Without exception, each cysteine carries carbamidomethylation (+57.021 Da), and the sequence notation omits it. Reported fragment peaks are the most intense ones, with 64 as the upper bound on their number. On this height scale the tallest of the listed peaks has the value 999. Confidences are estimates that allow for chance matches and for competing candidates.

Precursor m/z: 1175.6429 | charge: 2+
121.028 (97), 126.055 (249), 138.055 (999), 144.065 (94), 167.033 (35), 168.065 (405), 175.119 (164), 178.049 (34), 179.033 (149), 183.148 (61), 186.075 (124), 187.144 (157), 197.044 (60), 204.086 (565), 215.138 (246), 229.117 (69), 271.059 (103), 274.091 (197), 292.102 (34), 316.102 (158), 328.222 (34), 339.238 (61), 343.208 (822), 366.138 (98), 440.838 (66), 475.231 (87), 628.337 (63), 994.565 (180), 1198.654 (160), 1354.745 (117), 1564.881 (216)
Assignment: TLIANDGTPLGVGFPVGIAVDPAR, probability 0.90
Formula: C106H172N28O32
Explained intensity: 35%
Cleavages seen: 8 of 23
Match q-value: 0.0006
Measured neutral mass: 2349.271 Da
Order taken from the database: T1-L2, A4-T8, P9-L10, G11-V12, G13-F14, P15-D21, P22-A23
Fragment annotation: y1 = 175.119, y3 = 343.208, y10 = 994.565, y12 = 1198.654, y14 = 1354.745, y16 = 1564.881, b2 = 215.138, b3 = 328.222, a2 = 187.144

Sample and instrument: The biological material was derived from Rattus norvegicus. Sample conditions: method: nanoLC-MS/MS, data-dependent acquisition, label-free. Proteins were digested with trypsin.